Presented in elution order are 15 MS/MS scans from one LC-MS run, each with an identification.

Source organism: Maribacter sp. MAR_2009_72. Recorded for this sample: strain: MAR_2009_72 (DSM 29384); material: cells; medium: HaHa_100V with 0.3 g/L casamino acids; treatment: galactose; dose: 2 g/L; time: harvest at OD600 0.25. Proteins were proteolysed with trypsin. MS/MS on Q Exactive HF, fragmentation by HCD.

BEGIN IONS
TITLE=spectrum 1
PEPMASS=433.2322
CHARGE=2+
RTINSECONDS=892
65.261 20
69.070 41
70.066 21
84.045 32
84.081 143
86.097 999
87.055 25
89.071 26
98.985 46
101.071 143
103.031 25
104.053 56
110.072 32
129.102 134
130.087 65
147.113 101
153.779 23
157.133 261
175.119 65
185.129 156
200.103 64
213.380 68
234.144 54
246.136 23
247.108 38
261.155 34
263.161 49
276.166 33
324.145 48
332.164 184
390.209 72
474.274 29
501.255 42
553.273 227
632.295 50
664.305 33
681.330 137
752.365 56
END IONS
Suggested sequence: IAQYNTR, almost certain, 99%
Ions assigned:
175.119 → y1
276.166 → y2
390.209 → y3
553.273 → y4
681.330 → y5
752.365 → y6
185.129 → b2
664.305 → y5-17
332.164 → y5-18^2
157.133 → a2
200.103 → int(AQ)
84.045 → imm(Q-17)
86.097 → imm(L/I)
87.055 → imm(N)
101.071 → imm(Q)

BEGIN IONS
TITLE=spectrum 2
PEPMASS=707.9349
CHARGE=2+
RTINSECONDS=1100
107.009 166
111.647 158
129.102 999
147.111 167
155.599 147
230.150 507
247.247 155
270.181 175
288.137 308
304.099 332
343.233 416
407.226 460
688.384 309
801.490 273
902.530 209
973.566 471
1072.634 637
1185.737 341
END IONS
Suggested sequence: TKIVATLGPATSKK, highly likely, 90%
Ions assigned:
147.111 → y1
801.490 → y8
902.530 → y9
973.566 → y10
1072.634 → y11
230.150 → b2
343.233 → b3
129.102 → y1-18

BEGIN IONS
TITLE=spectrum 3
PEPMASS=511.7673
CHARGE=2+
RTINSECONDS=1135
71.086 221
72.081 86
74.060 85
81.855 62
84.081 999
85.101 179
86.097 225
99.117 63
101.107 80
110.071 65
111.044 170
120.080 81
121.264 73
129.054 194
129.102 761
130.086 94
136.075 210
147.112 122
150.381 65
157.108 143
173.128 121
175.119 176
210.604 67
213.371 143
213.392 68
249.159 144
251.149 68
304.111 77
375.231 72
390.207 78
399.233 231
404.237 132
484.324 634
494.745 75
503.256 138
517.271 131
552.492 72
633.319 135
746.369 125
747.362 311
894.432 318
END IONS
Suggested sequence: KFNEEISR, almost certain, 99%
Ions assigned:
175.119 → y1
375.231 → y3
633.319 → y5
747.362 → y6
894.432 → y7
157.108 → y1-18
101.107 → a1
503.256 → precursor-17^2
84.081 → imm(K-17)
86.097 → imm(L/I)
120.080 → imm(F)

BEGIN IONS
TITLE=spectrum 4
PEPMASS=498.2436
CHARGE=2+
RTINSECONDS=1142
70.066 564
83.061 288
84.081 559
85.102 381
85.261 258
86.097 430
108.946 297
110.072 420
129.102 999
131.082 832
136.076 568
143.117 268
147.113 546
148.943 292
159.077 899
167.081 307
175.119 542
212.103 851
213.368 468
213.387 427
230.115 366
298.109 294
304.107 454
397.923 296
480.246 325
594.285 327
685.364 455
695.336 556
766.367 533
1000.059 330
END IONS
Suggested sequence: ASAATNFEGK, almost certain, 99%
Ions assigned:
147.113 → y1
480.246 → y4
594.285 → y5
695.336 → y6
766.367 → y7
159.077 → b2
230.115 → b3
129.102 → y1-18
212.103 → b3-18
131.082 → a2
84.081 → imm(K-17)

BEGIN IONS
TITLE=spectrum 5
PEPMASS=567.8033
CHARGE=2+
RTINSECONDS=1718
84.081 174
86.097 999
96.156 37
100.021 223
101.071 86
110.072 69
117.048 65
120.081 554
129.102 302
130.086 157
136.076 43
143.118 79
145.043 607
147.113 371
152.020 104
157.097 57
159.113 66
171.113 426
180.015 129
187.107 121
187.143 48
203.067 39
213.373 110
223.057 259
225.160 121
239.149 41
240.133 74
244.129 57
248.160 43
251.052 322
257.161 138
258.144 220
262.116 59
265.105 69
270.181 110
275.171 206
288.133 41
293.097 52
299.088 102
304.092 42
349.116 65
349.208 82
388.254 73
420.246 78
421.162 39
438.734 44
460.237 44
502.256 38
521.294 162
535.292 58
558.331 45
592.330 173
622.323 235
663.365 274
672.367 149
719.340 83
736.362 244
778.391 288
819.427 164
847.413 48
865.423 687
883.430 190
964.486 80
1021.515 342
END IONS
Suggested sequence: IGVSDAATATTK, almost certain, 99%
Ions assigned:
147.113 → y1
248.160 → y2
349.208 → y3
420.246 → y4
521.294 → y5
592.330 → y6
663.365 → y7
778.391 → y8
865.423 → y9
964.486 → y10
1021.515 → y11
171.113 → b2
270.181 → b3
129.102 → y1-18
130.086 → y1-17
847.413 → y9-18
502.256 → y11-18^2
143.118 → a2
157.097 → int(GV)
159.113 → int(VS-28)
187.107 → int(VS)
203.067 → int(SD)
244.129 → int(GVS)
84.081 → imm(K-17)
86.097 → imm(L/I)

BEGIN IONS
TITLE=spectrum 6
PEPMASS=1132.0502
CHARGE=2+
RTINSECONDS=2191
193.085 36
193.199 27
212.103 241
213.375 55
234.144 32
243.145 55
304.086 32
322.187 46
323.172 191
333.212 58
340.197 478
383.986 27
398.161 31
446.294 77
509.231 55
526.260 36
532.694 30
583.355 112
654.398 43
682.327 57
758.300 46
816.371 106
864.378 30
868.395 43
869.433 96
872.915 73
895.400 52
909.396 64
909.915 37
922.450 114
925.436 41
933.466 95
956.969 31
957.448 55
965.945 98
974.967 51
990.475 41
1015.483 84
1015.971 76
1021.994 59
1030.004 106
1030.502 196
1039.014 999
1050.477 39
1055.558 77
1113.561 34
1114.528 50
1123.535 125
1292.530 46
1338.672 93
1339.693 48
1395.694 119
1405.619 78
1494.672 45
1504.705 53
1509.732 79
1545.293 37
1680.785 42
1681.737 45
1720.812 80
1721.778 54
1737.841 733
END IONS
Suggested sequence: ADPNKPMNGPGEWNTAHIVSK, almost certain, 99%
Ions assigned:
234.144 → y2
333.212 → y3
446.294 → y4
583.355 → y5
654.398 → y6
1055.558 → y9
1338.672 → y12
1395.694 → y13
1509.732 → y14
1737.841 → y16
933.466 → y17^2
990.475 → y18^2
1039.014 → y19^2
398.161 → b4
526.260 → b5
868.395 → b8
909.396 → b17^2
965.945 → b18^2
1015.483 → b19^2
1720.812 → y16-17
1030.004 → y19-18^2
1030.502 → y19-17^2
509.231 → b5-17
1050.477 → b20-17^2
1123.535 → precursor-17^2
212.103 → int(PN)
243.145 → int(NK)
322.187 → int(AHI)
340.197 → int(PNK)
682.327 → int(PNKPMN)

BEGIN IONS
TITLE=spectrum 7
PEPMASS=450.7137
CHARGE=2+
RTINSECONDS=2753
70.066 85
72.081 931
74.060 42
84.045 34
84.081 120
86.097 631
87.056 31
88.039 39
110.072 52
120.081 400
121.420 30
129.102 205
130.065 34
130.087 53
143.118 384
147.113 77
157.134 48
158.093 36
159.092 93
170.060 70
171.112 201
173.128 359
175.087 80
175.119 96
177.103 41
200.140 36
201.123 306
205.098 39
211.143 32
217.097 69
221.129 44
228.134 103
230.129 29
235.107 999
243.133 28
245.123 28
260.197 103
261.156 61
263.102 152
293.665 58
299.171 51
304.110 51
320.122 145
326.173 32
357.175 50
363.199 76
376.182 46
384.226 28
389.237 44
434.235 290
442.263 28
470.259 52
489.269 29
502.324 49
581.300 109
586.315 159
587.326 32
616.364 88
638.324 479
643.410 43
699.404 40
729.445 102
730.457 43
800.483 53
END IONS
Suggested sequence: DFGFATSR, almost certain, 99%
Ions assigned:
175.119 → y1
363.199 → y3
434.235 → y4
581.300 → y5
638.324 → y6
263.102 → b2
320.122 → b3
158.093 → y1-17
245.123 → y2-17
88.039 → a1
235.107 → a2
74.060 → imm(T)
120.081 → imm(F)
Probable second peptide in the scan: VALNIELK, charge 2, m/z 450.28; its peaks: y1 147.113, b2 171.112, y2 260.197, y3 389.237, y4 502.324, y5 616.364, y6 729.445, y7 800.483

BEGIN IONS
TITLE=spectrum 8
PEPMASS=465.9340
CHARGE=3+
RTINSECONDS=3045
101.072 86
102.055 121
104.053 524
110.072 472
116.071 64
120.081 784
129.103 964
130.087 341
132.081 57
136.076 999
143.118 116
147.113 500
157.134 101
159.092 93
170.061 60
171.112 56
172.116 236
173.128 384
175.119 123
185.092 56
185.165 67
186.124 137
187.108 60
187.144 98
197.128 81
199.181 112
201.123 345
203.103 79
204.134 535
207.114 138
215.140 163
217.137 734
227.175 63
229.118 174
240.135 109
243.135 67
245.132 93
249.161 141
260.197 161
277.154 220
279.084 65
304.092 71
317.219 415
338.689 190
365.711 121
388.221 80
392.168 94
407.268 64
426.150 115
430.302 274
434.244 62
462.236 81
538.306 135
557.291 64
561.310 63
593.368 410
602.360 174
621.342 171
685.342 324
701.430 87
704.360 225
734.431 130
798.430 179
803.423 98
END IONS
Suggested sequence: IEKGEFVYLIGK, almost certain, 99%
Ions assigned:
147.113 → y1
204.134 → y2
317.219 → y3
430.302 → y4
593.368 → y5
243.135 → b2
557.291 → b5
704.360 → b6
803.423 → b7
129.103 → y1-18
130.087 → y1-17
186.124 → y2-18
187.108 → y2-17
215.140 → a2
462.236 → int(KGEF)
102.055 → imm(E)
120.081 → imm(F)
136.076 → imm(Y)

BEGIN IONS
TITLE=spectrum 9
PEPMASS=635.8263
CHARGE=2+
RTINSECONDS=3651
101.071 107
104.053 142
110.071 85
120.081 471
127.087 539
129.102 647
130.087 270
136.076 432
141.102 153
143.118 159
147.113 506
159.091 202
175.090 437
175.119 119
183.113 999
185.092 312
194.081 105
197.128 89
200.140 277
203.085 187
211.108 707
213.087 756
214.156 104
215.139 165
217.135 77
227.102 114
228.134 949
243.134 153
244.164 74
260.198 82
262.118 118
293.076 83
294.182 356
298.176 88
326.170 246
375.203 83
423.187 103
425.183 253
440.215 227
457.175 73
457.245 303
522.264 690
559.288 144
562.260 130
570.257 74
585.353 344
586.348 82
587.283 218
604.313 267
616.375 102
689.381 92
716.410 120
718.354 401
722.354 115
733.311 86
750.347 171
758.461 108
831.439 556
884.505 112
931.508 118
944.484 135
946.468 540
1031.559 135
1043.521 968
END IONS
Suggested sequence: LNPDINFYFK, almost certain, 99%
Ions assigned:
147.113 → y1
294.182 → y2
457.245 → y3
604.313 → y4
718.354 → y5
831.439 → y6
946.468 → y7
1043.521 → y8
522.264 → y8^2
228.134 → b2
440.215 → b4
129.102 → y1-18
130.087 → y1-17
587.283 → y4-17
211.108 → b2-17
423.187 → b4-17
200.140 → a2
185.092 → int(PD-28)
213.087 → int(PD)
262.118 → int(NF)
326.170 → int(PDI)
375.203 → int(INF)
425.183 → int(NFY)
750.347 → int(PDINFY)
120.081 → imm(F)
136.076 → imm(Y)

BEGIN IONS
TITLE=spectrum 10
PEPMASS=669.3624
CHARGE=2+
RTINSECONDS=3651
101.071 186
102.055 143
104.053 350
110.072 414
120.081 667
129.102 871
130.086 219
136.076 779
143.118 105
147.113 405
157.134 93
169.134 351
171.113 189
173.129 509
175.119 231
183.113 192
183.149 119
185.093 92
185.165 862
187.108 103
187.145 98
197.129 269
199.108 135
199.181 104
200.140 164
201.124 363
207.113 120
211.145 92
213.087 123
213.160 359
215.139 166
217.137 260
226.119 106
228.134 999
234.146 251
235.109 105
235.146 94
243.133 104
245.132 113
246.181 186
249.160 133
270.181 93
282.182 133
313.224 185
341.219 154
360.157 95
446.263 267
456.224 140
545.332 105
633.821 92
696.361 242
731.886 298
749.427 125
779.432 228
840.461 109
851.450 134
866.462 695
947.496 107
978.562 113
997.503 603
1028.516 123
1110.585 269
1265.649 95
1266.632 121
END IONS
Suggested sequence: AGVLMSSFVAEVK, almost certain, 99%
Ions assigned:
147.113 → y1
246.181 → y2
446.263 → y4
545.332 → y5
779.432 → y7
866.462 → y8
997.503 → y9
1110.585 → y10
228.134 → b3
341.219 → b4
129.102 → y1-18
130.086 → y1-17
101.071 → a2
200.140 → a3
313.224 → a4
270.181 → int(GVL)
102.055 → imm(E)
104.053 → imm(M)
120.081 → imm(F)

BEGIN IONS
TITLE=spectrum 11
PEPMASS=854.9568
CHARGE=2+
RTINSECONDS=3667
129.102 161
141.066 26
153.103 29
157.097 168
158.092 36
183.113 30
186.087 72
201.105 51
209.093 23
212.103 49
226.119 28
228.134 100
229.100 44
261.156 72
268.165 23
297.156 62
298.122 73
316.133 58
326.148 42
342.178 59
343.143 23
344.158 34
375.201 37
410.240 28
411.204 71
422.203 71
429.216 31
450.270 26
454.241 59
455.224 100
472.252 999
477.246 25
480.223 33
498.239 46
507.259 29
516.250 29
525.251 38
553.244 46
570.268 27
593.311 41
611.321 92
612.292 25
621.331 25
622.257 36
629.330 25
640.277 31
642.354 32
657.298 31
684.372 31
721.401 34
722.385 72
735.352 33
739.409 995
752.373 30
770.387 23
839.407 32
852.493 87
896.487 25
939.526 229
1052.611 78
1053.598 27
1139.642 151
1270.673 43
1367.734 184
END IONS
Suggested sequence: GVANPMSISIPGIPNNK, almost certain, 99%
Ions assigned:
261.156 → y2
375.201 → y3
472.252 → y4
642.354 → y6
739.409 → y7
852.493 → y8
939.526 → y9
1052.611 → y10
1139.642 → y11
1270.673 → y12
1367.734 → y13
684.372 → y13^2
157.097 → b2
228.134 → b3
342.178 → b4
570.268 → b6
657.298 → b7
770.387 → b8
454.241 → y4-18
455.224 → y4-17
722.385 → y7-17
422.203 → b5-17
553.244 → b6-17
640.277 → b7-17
752.373 → b8-18
839.407 → b9-18
129.102 → a2
158.092 → int(AN-28)
186.087 → int(AN)
201.105 → int(PM-28)
212.103 → int(NP)
229.100 → int(PM)
268.165 → int(IPG)
298.122 → int(PMS-18)
316.133 → int(PMS)
326.148 → int(PNN)
343.143 → int(NPM)
429.216 → int(PMSI)
516.250 → int(PMSIS)
629.330 → int(PMSISI)

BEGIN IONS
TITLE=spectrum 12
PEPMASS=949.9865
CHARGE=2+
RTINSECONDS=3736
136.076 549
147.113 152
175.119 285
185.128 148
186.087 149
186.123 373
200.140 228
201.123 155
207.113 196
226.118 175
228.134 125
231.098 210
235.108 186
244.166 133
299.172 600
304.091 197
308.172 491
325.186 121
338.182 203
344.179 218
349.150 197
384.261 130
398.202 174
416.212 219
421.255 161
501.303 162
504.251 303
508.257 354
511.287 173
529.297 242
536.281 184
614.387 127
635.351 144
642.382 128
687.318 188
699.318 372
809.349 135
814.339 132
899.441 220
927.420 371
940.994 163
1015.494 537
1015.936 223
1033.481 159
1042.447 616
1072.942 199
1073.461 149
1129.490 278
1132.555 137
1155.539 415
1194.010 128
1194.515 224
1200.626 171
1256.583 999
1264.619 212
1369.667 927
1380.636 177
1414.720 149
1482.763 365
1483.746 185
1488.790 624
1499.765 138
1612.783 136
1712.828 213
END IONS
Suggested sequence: GKTEILTLDLDTMEYR as its M+1 isotope, highly likely, 90%
Ions assigned:
175.119 → y1
338.182 → y2
699.318 → y5
814.339 → y6
927.420 → y7
1042.447 → y8
1155.539 → y9
1256.583 → y10
1369.667 → y11
1482.763 → y12
1712.828 → y14
186.123 → b2
416.212 → b4
529.297 → b5
642.382 → b6
398.202 → b4-18
511.287 → b5-18
1414.720 → b13-17
501.303 → a5
614.387 → a6
231.098 → int(TE)
344.179 → int(TEI)
136.076 → imm(Y)

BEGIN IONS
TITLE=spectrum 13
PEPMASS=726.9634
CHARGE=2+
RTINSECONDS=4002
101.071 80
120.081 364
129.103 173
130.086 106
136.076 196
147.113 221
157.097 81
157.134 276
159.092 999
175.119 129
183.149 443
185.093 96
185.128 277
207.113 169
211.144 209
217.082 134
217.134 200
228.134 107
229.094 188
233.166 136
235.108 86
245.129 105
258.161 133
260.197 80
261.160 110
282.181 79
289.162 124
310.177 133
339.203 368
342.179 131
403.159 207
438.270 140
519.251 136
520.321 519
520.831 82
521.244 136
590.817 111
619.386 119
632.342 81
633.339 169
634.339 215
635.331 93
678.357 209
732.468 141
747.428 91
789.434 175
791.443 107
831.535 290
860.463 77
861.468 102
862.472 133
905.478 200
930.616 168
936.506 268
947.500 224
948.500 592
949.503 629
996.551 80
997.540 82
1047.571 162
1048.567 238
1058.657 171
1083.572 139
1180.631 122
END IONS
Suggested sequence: LAPIQVVIVPIYK, almost certain, 99%
Ions assigned:
147.113 → y1
310.177 → y2
520.321 → y4
619.386 → y5
732.468 → y6
831.535 → y7
930.616 → y8
1058.657 → y9
185.128 → b2
282.181 → b3
129.103 → y1-18
130.086 → y1-17
157.134 → a2
339.203 → int(PIQ)
438.270 → int(PIQV)
101.071 → imm(Q)
136.076 → imm(Y)
Probable second peptide in the scan: ALSPFFSEEALIK, charge 2, m/z 726.39; its peaks: y2 260.197, y7 789.434, y8 936.506, y9 1083.572, y10 1180.631

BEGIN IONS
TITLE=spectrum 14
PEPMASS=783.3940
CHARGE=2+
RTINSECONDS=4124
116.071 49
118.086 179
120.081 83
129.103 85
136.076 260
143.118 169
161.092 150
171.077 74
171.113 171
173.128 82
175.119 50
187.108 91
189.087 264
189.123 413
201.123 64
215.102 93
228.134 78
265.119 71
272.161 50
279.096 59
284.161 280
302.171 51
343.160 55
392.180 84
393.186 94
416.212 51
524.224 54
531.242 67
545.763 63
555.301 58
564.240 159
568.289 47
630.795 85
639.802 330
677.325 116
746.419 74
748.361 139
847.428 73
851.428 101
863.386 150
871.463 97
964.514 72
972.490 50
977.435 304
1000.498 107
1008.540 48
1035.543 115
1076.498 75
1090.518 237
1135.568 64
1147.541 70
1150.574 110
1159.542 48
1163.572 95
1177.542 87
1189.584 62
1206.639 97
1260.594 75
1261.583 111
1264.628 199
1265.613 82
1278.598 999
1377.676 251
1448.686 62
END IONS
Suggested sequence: TSLNDALREYDVAV, almost certain, 99%
Ions assigned:
118.086 → y1
189.123 → y2
851.428 → y7
964.514 → y8
1035.543 → y9
1150.574 → y10
1264.628 → y11
189.087 → b2
302.171 → b3
416.212 → b4
531.242 → b5
871.463 → b8
1000.498 → b9
1163.572 → b10
1278.598 → b11
639.802 → b11^2
1377.676 → b12
171.113 → y2-18
171.077 → b2-18
284.161 → b3-18
1260.594 → b11-18
1261.583 → b11-17
630.795 → b11-18^2
161.092 → a2
1135.568 → a10
173.128 → int(SL-28)
187.108 → int(DV-28)
201.123 → int(SL)
215.102 → int(DV)
228.134 → int(LN)
279.096 → int(YD)
343.160 → int(LND)
564.240 → int(REYD)
136.076 → imm(Y)

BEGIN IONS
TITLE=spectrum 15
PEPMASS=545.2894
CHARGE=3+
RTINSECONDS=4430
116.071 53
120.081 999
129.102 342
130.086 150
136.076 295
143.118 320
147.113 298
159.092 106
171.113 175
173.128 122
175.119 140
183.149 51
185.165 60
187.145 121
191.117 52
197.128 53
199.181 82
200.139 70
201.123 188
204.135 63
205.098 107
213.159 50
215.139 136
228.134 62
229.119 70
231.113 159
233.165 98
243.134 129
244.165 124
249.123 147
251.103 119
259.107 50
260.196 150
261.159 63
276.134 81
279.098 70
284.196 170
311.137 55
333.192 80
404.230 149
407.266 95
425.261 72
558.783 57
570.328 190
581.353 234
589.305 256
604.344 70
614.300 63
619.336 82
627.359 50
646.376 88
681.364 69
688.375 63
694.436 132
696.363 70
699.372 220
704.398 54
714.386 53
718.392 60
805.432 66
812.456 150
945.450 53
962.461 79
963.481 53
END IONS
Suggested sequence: GIIFGALDENSIAWK, almost certain, 99%
Ions assigned:
147.113 → y1
333.192 → y2
404.230 → y3
604.344 → y5
718.392 → y6
962.461 → y8
171.113 → b2
284.196 → b3
129.102 → y1-18
130.086 → y1-17
143.118 → a2
276.134 → int(FGA)
120.081 → imm(F)
159.092 → imm(W)